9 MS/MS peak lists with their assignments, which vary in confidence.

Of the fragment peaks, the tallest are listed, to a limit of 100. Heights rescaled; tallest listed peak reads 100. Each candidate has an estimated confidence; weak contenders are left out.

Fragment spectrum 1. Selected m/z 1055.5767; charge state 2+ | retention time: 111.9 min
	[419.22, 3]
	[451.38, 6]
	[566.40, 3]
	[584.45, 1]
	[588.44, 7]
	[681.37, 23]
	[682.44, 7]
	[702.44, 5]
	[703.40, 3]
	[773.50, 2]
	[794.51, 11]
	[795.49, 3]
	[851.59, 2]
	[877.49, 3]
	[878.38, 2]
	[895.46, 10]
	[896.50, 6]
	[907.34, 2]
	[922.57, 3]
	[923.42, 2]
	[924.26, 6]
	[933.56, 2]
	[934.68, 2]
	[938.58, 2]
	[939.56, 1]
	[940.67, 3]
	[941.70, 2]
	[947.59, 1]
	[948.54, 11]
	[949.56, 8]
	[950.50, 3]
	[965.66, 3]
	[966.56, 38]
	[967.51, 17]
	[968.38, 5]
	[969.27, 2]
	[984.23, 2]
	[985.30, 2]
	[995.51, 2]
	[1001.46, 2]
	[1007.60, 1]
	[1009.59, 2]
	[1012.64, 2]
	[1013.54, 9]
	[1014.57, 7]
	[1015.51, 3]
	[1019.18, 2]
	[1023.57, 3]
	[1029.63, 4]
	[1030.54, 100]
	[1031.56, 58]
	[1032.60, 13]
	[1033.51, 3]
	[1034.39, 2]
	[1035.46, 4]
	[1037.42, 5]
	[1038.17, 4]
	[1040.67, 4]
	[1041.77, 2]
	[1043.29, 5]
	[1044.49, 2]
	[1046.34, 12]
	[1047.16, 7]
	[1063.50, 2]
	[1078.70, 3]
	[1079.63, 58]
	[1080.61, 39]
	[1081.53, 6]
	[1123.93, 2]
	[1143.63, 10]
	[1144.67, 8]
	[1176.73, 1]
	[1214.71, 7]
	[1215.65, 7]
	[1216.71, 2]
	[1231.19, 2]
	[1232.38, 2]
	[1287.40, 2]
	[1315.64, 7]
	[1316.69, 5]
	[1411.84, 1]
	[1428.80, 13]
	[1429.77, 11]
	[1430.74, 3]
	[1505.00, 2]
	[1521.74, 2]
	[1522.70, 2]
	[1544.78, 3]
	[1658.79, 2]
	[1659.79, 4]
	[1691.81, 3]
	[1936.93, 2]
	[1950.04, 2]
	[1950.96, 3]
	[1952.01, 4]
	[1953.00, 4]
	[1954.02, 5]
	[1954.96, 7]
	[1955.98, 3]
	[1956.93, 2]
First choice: [TMTpro]-NFDLTAIPC[Carbamidomethyl]ANHK[TMTpro] with an M+1 precursor (confident)
Calculated mass: 2108.1334 Da | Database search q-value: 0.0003 | Measured neutral mass: 2109.139 Da (M+1 peak)
Annotated peaks:
ion	m/z
y1+ +K[TMTpro]	451.38
y2+ +H	588.44
y3+ +N	702.44
y4+ +A	773.50
y5+ +C[Carbamidomethyl]	933.56
y6+ +P	1030.54
y7+ +I	1143.63
y8+ +A	1214.71
y9+ +T	1315.64
y10+ +L	1428.80
b1+ +[TMTpro]-N	419.22
b2+ +F	566.40
b3+ +D	681.37
b4+ +L	794.51
b5+ +T	895.46
b6+ +A	966.56
b7+ +I	1079.63
b8+ +P	1176.73
b11+ +C[Carbamidomethyl]AN	1521.74
b12+ +H	1658.79
y6-NH3+	1013.54
b5-H2O+	877.49
b6-H2O+	948.54
prec-H2O++	1046.34
b3+ iso1	682.44
y3+ iso1	703.40
b4+ iso1	795.49
b5-H2O+ iso1	878.38
b5+ iso1	896.50
b6+ iso1	967.51
y6-NH3+ iso1	1014.57
y6+ iso1	1031.56
b7+ iso1	1080.61
y7+ iso1	1144.67
y9+ iso1	1316.69
y10+ iso1	1429.77
b11+ iso1	1522.70

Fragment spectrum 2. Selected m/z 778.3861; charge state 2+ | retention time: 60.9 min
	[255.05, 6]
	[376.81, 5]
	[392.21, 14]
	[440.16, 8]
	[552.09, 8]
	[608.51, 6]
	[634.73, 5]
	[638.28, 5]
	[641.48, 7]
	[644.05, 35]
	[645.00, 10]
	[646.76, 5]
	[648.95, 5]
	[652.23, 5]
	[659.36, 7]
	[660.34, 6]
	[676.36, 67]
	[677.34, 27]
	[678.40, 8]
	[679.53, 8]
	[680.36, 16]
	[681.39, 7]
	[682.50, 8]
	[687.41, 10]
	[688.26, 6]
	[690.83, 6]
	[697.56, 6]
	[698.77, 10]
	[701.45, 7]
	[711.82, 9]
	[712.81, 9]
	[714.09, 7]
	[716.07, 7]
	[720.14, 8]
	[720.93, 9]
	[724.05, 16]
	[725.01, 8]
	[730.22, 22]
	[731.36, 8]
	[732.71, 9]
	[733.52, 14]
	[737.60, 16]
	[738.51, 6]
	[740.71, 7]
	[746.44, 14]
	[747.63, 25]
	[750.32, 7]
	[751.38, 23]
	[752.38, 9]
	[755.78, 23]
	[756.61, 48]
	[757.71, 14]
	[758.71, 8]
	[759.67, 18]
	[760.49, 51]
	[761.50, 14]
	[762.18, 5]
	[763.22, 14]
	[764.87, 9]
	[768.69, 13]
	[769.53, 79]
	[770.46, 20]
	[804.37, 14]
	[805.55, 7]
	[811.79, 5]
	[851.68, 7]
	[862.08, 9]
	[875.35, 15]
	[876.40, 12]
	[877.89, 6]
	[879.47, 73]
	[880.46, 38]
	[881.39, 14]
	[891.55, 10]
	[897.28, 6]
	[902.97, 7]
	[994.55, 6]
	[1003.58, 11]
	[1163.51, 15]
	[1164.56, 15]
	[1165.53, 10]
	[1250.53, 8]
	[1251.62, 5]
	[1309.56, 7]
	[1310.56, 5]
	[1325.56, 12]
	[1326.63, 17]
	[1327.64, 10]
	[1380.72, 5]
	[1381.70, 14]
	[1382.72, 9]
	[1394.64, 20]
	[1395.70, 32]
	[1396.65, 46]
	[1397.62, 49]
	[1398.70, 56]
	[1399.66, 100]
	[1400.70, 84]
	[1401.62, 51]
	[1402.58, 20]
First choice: [TMTpro]-SC[Carbamidomethyl]QAQPTTMAR with an M+1 precursor (probable)
Calculated mass: 1553.7615 Da | Measured neutral mass: 1554.758 Da (M+1 peak)
Annotated peaks:
ion	m/z
y6+	676.36
y7+ +Q	804.37
y8+ +A	875.35
y9+ +Q	1003.58
y10+ +C[Carbamidomethyl]	1163.51
b1+ +[TMTpro]-S	392.21
b2+ +C[Carbamidomethyl]	552.09
b3+ +Q	680.36
b4+ +A	751.38
b5+ +Q	879.47
b9+	1309.56
b10+ +A	1380.72
y6-NH3+	659.36
b4-H2O+	733.52
a3+	652.23
y6+ iso1	677.34
b3+ iso1	681.39
b4+ iso1	752.38
y7+ iso1	805.55
b5+ iso1	880.46
b9+ iso1	1310.56

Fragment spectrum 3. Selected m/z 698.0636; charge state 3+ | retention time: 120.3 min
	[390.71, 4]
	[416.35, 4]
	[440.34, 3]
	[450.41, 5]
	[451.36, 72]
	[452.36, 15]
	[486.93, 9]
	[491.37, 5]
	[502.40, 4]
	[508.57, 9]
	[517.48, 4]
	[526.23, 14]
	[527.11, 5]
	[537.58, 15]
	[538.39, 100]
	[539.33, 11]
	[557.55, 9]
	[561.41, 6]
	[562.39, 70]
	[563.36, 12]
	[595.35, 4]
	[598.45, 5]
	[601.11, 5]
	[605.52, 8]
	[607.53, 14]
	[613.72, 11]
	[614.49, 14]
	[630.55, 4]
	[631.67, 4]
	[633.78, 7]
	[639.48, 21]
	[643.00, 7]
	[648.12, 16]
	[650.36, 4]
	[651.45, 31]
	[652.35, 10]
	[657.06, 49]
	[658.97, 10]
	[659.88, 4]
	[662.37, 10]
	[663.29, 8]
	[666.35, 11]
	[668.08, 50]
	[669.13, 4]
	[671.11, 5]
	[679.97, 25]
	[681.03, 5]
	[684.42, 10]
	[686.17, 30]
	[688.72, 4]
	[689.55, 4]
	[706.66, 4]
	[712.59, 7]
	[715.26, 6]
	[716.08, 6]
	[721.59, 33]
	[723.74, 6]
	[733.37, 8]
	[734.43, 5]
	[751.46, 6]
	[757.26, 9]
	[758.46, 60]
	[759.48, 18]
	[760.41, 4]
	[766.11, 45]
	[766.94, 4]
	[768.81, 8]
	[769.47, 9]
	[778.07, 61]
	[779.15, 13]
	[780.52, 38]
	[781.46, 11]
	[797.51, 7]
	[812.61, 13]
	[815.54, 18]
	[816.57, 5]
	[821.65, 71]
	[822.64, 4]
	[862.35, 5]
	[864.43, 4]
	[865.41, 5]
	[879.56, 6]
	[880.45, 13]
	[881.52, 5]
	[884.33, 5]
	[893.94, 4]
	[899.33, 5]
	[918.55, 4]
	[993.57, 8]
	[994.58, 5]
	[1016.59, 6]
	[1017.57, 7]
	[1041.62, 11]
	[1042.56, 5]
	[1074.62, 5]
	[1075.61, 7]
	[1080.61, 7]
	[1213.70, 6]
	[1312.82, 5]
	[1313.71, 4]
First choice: [TMTpro]-SGLPVGPEN[Deamidated]GVELSK[TMTpro] (probable)
Calculated mass: 2091.1709 Da | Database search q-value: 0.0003 | Measured neutral mass: 2091.169 Da
Annotated peaks:
ion	m/z
y1+ +K[TMTpro]	451.36
y2+ +S	538.39
y3+ +L	651.45
y4+ +E	780.52
y5+ +V	879.56
y7++ +N[Deamidated]G	526.23
y9++ +PE	639.48
y10++ +G	668.08
y12++ +PV	766.11
b3+ +[TMTpro]-SGL	562.39
b5+ +PV	758.46
b6+ +G	815.54
b8+ +PE	1041.62
b10+ +N[Deamidated]G	1213.70
b10++	607.53
b11+ +V	1312.82
b11++	657.06
b12++ +E	721.59
b13++ +L	778.07
b14++ +S	821.65
y6-H2O+	918.55
y10-H2O++	658.97
b6-H2O+	797.51
b11-H2O++	648.12
b14-H2O++	812.61
y1+ iso1	452.36
y2+ iso1	539.33
b3+ iso1	563.36
y3+ iso1	652.35
b5+ iso1	759.48
y4+ iso1	781.46
b6+ iso1	816.57
b8+ iso1	1042.56
b11+ iso1	1313.71

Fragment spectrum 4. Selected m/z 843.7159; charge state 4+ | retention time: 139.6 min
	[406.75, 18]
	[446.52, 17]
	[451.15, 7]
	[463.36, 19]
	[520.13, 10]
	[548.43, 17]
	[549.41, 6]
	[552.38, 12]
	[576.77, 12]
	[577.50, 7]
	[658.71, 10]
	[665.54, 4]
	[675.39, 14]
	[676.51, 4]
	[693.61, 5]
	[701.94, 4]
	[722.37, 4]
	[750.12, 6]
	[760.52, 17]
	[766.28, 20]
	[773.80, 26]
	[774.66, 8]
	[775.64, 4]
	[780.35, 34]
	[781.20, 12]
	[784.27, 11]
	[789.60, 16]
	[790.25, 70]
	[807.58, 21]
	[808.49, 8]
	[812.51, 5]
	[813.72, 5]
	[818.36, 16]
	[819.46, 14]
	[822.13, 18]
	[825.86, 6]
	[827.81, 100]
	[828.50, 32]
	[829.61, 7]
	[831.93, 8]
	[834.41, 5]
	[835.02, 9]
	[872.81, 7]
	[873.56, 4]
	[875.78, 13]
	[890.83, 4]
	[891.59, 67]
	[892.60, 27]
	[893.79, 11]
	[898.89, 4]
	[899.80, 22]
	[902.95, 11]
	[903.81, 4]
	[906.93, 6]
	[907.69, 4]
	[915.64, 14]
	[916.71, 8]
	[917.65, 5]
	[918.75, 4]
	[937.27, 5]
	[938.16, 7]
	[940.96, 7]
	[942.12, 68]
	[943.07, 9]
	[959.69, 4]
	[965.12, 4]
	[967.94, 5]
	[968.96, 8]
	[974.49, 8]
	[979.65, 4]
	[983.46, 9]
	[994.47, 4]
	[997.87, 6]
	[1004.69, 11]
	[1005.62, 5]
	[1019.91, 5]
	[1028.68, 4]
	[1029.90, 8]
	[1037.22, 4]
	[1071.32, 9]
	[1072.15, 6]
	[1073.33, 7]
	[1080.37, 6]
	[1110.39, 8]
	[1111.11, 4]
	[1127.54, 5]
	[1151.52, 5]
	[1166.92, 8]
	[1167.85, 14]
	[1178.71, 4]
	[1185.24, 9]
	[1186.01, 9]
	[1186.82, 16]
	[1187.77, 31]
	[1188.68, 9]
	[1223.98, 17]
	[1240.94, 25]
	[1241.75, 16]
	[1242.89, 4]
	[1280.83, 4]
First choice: [TMTpro]-SAIVHLINYQDDAELAT[Dehydrated]RALPELTK[TMTpro] (likely)
Measured neutral mass: 3370.834 Da
Annotated peaks:
ion	m/z
y2+ +TK[TMTpro]	552.38
y3+ +L	665.54
y5+ +PE	891.59
y5++	446.52
y6+ +L	1004.69
y18++	1167.85
b4+	675.39
b5+ +H	812.51
b5++	406.75
b7++ +LI	520.13
b9++ +NY	658.71
b11++ +QD	780.35
b17++	1071.32
b19+++ +RA	790.25
b20+++ +L	827.81
b12-H2O++	828.50
a3+	548.43
b2+ or b6++	463.36
b4+ iso1	676.51
y5+ iso1	892.60
y6+ iso1	1005.62

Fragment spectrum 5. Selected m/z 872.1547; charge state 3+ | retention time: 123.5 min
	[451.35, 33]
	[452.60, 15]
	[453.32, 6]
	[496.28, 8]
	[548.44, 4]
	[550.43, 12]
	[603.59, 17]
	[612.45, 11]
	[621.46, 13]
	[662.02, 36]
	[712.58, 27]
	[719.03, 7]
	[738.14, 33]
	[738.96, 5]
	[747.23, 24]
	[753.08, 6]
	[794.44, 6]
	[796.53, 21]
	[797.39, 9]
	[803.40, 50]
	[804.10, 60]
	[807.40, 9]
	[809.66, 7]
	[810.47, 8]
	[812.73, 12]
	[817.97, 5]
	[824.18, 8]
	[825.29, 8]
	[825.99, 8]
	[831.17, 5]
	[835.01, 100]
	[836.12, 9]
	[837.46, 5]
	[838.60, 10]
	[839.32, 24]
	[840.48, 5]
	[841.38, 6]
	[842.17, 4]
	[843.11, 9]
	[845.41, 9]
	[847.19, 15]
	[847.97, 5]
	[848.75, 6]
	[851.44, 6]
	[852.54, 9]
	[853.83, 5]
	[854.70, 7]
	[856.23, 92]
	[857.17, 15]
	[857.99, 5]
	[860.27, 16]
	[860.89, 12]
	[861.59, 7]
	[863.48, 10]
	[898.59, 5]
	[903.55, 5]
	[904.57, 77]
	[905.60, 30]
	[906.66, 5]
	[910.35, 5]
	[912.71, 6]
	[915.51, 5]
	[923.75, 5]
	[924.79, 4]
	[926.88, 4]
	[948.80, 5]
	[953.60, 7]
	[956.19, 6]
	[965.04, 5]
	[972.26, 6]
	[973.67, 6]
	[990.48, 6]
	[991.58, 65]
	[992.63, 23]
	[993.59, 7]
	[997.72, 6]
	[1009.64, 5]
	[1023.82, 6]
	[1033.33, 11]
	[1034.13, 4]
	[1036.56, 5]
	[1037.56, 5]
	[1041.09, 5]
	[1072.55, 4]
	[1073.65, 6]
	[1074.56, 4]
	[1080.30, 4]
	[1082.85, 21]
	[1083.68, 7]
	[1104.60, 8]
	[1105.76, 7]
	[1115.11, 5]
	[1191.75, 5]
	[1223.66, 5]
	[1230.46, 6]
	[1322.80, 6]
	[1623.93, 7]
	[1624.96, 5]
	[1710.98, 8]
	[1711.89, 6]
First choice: [TMTpro]-YISQPGSSVVTSLSPGEAVK[TMTpro] (confident)
Calculated mass: 2613.4511 Da | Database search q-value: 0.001 | Measured neutral mass: 2613.442 Da | Specificity: one end was not made by the enzyme
Annotated peaks:
ion	m/z
y1+ +K[TMTpro]	451.35
y2+ +V	550.43
y3+ +A	621.46
y5+ +GE	807.40
y6+ +P	904.57
y7+ +S	991.58
y7++	496.28
y8+ +L	1104.60
y9+ +S	1191.75
y15++	861.59
b4+	796.53
b9+	1223.66
b9++	612.45
b10+ +V	1322.80
b10++	662.02
b11++ +T	712.58
b13+ +SL	1623.93
b13++	812.73
b14+ +S	1710.98
b14++	856.23
b17++ +PGE	997.72
b18++ +A	1033.33
b19++ +V	1082.85
y7-H2O+	973.67
y15-H2O++	852.54
b13-H2O++	803.40
b14-H2O++	847.19
b4+ iso1	797.39
y6+ iso1	905.60
y7+ iso1	992.63
y8+ iso1	1105.76
b13+ iso1	1624.96
b14+ iso1	1711.89

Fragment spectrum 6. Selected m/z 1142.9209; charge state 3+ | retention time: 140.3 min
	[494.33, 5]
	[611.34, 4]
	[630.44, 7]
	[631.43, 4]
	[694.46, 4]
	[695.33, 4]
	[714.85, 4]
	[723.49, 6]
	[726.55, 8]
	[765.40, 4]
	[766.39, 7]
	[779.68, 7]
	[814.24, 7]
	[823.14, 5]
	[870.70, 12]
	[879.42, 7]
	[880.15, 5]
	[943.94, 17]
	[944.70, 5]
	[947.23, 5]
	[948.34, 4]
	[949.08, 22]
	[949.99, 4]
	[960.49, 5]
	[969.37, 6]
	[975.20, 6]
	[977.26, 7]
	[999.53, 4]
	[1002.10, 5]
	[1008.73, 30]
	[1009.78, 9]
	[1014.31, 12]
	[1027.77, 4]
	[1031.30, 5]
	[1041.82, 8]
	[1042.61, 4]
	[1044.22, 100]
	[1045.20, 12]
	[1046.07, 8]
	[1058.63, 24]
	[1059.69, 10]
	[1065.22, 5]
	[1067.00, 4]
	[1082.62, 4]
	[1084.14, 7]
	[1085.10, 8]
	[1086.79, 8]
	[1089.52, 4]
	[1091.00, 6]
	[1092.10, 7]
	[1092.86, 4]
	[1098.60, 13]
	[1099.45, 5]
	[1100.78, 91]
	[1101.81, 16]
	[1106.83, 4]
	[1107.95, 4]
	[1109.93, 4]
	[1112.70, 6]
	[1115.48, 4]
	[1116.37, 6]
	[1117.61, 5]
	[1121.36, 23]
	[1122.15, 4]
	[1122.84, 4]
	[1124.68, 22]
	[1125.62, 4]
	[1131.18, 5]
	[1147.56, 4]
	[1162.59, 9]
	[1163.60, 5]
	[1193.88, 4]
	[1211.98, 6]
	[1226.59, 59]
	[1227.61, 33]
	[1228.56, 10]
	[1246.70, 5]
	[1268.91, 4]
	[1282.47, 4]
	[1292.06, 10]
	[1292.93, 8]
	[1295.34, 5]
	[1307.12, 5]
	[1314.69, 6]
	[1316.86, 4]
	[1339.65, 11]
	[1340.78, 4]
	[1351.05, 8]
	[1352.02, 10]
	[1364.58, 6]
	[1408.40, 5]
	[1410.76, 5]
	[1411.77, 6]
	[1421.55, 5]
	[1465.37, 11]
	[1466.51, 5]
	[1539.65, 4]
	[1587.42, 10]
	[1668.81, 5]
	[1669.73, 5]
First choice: [TMTpro]-GTK[TMTpro]QEEFESIEEALPDTDVLYM[Oxidation]TR with an M+1 precursor (probable)
Calculated mass: 3424.7205 Da | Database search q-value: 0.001 | Measured neutral mass: 3425.741 Da (M+1 peak)
Annotated peaks:
ion	m/z
y8+	1014.31
y10+ +PD	1226.59
y11+ +L	1339.65
y13+ +EA	1539.65
y14+ +E	1668.81
b11++	943.94
b12++ +E	1008.73
b13++ +A	1044.22
b14++ +L	1100.78
b18++	1314.69
b10-H2O++	870.70
a5+	1124.68
y10+ iso1	1227.61
y11+ iso1	1340.78
y14+ iso1	1669.73

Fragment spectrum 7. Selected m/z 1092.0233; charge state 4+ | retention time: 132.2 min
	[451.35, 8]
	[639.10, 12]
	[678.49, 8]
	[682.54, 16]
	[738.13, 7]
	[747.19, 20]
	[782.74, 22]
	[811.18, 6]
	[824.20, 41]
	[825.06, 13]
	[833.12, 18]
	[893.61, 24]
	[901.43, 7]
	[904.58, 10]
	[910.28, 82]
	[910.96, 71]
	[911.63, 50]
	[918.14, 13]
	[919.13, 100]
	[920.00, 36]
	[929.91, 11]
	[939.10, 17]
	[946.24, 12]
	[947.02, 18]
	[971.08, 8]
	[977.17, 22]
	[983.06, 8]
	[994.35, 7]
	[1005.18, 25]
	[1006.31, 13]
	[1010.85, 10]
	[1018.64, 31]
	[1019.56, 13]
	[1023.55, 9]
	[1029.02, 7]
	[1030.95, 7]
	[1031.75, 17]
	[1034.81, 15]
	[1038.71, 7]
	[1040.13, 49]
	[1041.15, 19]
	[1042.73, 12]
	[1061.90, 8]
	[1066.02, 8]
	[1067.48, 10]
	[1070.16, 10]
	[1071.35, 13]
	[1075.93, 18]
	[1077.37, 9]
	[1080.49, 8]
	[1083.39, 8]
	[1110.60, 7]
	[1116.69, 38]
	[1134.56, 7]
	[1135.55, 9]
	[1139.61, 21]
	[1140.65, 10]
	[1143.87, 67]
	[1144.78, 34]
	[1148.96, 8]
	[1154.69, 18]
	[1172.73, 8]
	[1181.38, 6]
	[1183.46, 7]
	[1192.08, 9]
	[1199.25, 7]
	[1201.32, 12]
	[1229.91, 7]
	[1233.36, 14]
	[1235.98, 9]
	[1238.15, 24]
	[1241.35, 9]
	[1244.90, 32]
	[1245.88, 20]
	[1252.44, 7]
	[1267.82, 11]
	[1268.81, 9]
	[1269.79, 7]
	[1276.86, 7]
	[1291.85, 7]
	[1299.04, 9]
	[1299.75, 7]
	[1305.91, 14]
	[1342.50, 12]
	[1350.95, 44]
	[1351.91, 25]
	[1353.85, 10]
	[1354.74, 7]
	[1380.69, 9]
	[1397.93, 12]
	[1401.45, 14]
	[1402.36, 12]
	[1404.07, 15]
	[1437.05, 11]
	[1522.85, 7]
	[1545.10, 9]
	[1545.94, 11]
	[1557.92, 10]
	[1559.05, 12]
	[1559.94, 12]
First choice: [TMTpro]-IESYLNDHSEATPDSN[Deamidated]GSALGDRFEGYDNPENLK[TMTpro] with an M+1 precursor (likely); else [TMTpro]-IESYLNDHSEATPDSNGSALGDRFEGYDN[Deamidated]PENLK[TMTpro] with an M+1 precursor (unlikely)
Measured neutral mass: 4364.064 Da (M+1 peak)
Annotated peaks (top candidate):
ion	m/z
y1+ +K[TMTpro]	451.35
y3+ +NL	678.49
y5+ +PE	904.58
y6+ +N	1018.64
y9+ +GYD	1353.85
y18++	1143.87
y19++ +N[Deamidated]	1201.32
y20++ +S	1244.90
y22++ +PD	1350.95
y23++ +T	1401.45
y24++ +A	1437.05
y26++ +SE	1545.10
b7+	1139.61
b8+ +H	1276.86
b8++	639.10
b9++ +S	682.54
b10++ +E	747.19
b11++ +A	782.74
b12++ +T	833.12
b14++ +PD	939.10
b16++ +SN[Deamidated]	1040.13
y18-H2O++	1134.56
y6+ iso1	1019.56
b7+ iso1	1140.65
y9+ iso1	1354.74

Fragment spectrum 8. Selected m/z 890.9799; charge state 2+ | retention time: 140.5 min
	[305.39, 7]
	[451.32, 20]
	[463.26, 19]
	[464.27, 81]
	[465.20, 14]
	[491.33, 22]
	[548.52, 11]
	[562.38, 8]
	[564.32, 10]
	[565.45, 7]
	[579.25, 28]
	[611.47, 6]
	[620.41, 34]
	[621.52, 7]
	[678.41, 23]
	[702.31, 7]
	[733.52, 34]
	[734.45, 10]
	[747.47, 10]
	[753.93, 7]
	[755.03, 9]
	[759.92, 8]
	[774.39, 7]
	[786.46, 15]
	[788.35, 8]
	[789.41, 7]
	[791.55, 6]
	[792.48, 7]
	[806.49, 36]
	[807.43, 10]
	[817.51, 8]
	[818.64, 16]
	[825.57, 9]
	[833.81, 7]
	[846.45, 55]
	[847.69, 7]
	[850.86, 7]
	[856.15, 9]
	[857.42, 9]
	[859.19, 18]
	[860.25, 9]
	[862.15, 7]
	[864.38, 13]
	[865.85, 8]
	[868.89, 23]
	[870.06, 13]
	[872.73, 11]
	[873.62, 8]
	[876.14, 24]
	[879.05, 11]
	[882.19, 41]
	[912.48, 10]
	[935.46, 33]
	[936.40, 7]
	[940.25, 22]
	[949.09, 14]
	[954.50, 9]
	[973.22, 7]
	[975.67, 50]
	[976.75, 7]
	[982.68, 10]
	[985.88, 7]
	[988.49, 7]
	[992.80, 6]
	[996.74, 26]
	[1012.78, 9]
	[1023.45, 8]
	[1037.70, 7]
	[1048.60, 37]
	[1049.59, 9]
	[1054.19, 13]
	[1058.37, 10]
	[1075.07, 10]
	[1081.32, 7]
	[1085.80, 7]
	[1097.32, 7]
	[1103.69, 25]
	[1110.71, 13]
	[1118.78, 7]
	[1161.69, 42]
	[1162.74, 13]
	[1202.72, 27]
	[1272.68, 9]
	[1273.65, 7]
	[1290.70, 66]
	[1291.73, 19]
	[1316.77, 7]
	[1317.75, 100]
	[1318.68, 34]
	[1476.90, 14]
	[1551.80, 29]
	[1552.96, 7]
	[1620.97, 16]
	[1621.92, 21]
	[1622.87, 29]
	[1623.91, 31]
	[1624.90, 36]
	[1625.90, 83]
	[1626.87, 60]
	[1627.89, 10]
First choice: [TMTpro]-WELLQ[Deamidated]QVDTSTR (confident)
Calculated mass: 1779.9328 Da | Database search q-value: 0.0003 | Measured neutral mass: 1779.945 Da
Annotated peaks:
ion	m/z
y4+	464.27
y5+ +D	579.25
y6+ +V	678.41
y7+ +Q	806.49
y8+ +Q[Deamidated]	935.46
y9+ +L	1048.60
y10+ +L	1161.69
y11+ +E	1290.70
b1+ +[TMTpro]-W	491.33
b2+ +E	620.41
b3+ +L	733.52
b4+ +L	846.45
b5+ +Q[Deamidated]	975.67
b6+ +Q	1103.69
b7+ +V	1202.72
b8+ +D	1317.75
y5-NH3+	562.38
y11-H2O+	1272.68
b6-H2O+	1085.80
a4+	818.64
prec-H2O++	882.19
y4+ iso1	465.20
b2+ iso1	621.52
b3+ iso1	734.45
y7+ iso1	807.43
y8+ iso1	936.40
b5+ iso1	976.75
y9+ iso1	1049.59
y10+ iso1	1162.74
y11+ iso1	1291.73
b8+ iso1	1318.68

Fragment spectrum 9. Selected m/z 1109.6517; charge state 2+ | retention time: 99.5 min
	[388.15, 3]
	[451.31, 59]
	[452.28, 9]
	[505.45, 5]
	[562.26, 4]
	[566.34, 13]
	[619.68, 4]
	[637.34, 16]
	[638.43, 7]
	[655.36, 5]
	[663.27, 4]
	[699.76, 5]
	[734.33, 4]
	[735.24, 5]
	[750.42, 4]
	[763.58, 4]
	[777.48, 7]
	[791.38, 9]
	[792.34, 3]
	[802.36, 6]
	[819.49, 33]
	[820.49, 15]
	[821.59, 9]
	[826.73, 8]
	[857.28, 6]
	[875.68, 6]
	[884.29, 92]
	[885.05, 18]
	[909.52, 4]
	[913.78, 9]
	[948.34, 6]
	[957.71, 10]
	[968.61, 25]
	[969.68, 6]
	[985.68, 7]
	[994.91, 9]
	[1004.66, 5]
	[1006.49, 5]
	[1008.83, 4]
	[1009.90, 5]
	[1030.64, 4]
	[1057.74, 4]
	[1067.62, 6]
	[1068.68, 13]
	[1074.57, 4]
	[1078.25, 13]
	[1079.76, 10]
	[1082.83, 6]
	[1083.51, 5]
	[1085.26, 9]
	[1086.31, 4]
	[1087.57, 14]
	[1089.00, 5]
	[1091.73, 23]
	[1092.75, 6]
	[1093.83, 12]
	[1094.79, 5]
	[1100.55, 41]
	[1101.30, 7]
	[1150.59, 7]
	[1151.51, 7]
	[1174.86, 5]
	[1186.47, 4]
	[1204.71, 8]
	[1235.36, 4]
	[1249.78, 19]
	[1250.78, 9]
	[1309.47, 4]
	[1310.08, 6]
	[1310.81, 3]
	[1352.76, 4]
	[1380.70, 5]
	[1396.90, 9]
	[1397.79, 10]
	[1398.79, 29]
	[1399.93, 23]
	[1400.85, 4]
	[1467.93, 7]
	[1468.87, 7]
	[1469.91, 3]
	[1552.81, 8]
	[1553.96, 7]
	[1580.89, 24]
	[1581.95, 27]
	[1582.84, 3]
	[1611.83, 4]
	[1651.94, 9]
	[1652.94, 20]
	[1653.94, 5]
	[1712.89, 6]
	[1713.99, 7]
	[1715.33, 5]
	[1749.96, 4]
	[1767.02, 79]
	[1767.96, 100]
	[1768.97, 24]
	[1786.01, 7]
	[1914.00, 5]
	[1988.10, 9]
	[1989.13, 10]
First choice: [TMTpro]-SLGTRPPHVFAIADK[TMTpro] with an M+1 precursor (confident)
Calculated mass: 2216.2927 Da | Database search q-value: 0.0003 | Measured neutral mass: 2217.289 Da (M+1 peak)
Annotated peaks:
ion	m/z
y1+ +K[TMTpro]	451.31
y2+ +D	566.34
y3+ +A	637.34
y4+ +I	750.42
y6+ +FA	968.61
y7+ +V	1067.62
y8+ +H	1204.71
y10+ +PP	1398.79
y13+ +GTR	1712.89
y14++ +L	913.78
b2+ +[TMTpro]-SL	505.45
b3+ +G	562.26
b4+ +T	663.27
b5+ +R	819.49
b8+ +PPH	1150.59
b9+ +V	1249.78
b10+ +F	1396.90
b11+ +A	1467.93
b12+ +I	1580.89
b13+ +A	1651.94
b13++	826.73
b14+ +D	1767.02
b14++	884.29
y10-H2O+	1380.70
b14-NH3+	1749.96
a7+	985.68
prec-H2O++	1100.55
y1+ iso1	452.28
y3+ iso1	638.43
b5+ iso1	820.49
y6+ iso1	969.68
b9+ iso1	1250.78
y10+ iso1	1399.93
b11+ iso1	1468.87
b12+ iso1	1581.95
y13+ iso1	1713.99
b14+ iso1	1767.96

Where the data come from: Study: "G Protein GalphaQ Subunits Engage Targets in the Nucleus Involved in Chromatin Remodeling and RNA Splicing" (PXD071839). Species of origin: Homo sapiens. Biotin labeling (500 µM, 1 h), streptavidin pulldown, on-bead trypsin digestion, TMT10plex labeling, high-pH reversed-phase fractionation into 8 fractions; nano-LC C18 on Orbitrap Fusion with multinotch SPS-MS3; Proteome Discoverer 2.4. The sample: strain: HEK293A; material: cells; extract: streptavidin pulldown of biotinylated proteins; multiplexed conditions: Galphaq(Q209L)-TurboID, Galphaq(wild type)-TurboID, TurboID-CaaX control. Peptides were produced with trypsin as the protease. Instrument: Orbitrap Fusion, CID. Fragments were measured at unit resolution, so match them within 0.5 m/z.